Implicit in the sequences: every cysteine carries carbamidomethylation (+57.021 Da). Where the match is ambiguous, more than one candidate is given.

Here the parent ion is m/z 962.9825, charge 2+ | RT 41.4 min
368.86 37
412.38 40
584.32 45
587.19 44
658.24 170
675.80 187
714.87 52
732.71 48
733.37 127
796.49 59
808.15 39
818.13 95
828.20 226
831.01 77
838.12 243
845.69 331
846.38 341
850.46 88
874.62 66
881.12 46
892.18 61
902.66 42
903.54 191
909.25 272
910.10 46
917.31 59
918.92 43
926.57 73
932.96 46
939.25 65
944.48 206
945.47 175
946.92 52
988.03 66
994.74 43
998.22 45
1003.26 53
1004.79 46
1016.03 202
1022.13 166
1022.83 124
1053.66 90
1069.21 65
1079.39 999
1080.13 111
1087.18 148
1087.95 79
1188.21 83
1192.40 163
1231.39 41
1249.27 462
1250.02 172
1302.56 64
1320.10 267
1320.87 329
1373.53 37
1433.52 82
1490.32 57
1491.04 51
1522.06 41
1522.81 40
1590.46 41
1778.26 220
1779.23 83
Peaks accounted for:
* 587.19 = b(6)-H2O
* 658.24 = b(7)-H2O
* 733.37 = b(8)
* 796.49 = y(17)++
* 818.13 = a(9)
* 828.20 = b(9)-H2O
* 838.12 = y(8)
* 846.38 = b(9)
* 892.18 = y(9)-NH3
* 903.54 = b(10)
* 909.25 = y(9)
* 910.10 = y(9) isotope
* 1022.13 = y(10)
* 1079.39 = y(11)
* 1087.18 = b(12)
* 1192.40 = y(12)
* 1231.39 = y(13)-H2O
* 1249.27 = y(13)
* 1302.56 = y(14)-H2O
* 1320.87 = y(14)
* 1373.53 = b(15)-NH3
* 1433.52 = y(15)
* 1590.46 = b(17)-H2O
Best candidate: MMATGIAGIGLATDSMSAVK
Estimated confidence: very strong
Mods: none; Elemental formula: C80H141N21O27S3; Monoisotopic mass: 1923.9468 Da; Precursor error: +1.9 ppm; Share of listed intensity explained: 54%; Cleavages seen: 9 of 19; Taxon: Trichococcus patagoniensis

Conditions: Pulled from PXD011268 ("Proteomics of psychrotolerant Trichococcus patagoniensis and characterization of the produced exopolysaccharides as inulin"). This one is from Trichococcus patagoniensis. Sample conditions: strain: DSM 18806T; material: cells; treatment: growth at 30 °C; extract: French press lysate, in-gel tryptic digest; fraction: gel slice a. Digested with trypsin. MS2 spectra: CID, acquired on LTQ Orbitrap. Fragment tolerance: 0.5 m/z.